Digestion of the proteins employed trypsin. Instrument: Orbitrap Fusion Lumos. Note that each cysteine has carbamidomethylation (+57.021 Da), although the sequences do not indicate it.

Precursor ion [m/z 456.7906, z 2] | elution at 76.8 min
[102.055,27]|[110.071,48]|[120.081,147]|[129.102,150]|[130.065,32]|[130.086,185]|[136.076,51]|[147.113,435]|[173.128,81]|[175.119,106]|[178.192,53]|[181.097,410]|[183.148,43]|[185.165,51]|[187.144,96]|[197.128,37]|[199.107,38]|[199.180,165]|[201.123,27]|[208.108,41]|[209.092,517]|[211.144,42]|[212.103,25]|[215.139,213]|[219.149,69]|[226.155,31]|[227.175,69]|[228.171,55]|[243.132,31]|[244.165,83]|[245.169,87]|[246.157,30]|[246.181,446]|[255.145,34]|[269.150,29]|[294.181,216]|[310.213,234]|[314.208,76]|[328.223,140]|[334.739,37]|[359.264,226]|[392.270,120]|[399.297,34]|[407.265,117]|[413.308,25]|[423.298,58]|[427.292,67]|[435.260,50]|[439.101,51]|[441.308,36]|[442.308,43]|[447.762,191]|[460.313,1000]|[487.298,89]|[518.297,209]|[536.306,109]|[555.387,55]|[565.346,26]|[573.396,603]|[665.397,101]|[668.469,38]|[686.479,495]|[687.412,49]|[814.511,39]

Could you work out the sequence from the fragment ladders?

The precursor sits at m/z 456.7906 with charge 2+, so the neutral mass is 911.567 Da.

y ions, from the C-terminus, starting at water plus a proton (19.018):
y1 147.113: +128.095 = K
y2 246.181: +99.068 = V
y3 359.264: +113.083 = L/I
y4 460.313: +101.049 = T
y5 573.396: +113.083 = L/I
y6 686.479: +113.083 = L/I
Remaining mass between the last y ion and MH+: 226.09 = a gap that fits E + P (order open)

These steps get as far as [gap 226.09]LLTLVK, leaving the gaps open. Any L could be I.

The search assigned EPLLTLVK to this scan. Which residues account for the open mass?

226.09 Da is EP, whose residues add up to 226.095.
Total: 911.569 Da calculated, 911.567 Da from the precursor.

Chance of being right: 99%
Labelled peaks: [(102.055, "a1"), (129.102, "y1-18"), (130.086, "y1-17"), (147.113, "y1"), (183.148, "internal-PL-28"), (187.144, "internal-LT-28"), (197.128, "internal-LT-18"), (199.107, "a2"), (199.180, "internal-LL-28"), (209.092, "b2-18"), (211.144, "internal-PL"), (215.139, "internal-LT"), (227.175, "internal-LL"), (228.171, "y2-18"), (246.181, "y2"), (310.213, "internal-LLT-18"), (314.208, "internal-TLV"), (328.223, "internal-LLT"), (334.739, "y6-18^2"), (359.264, "y3"), (392.270, "y7^2"), (427.292, "internal-LTLV"), (435.260, "b4-18"), (441.308, "internal-LLTL"), (460.313, "y4"), (536.306, "b5-18"), (555.387, "y5-18"), (573.396, "y5"), (668.469, "y6-18"), (686.479, "y6")]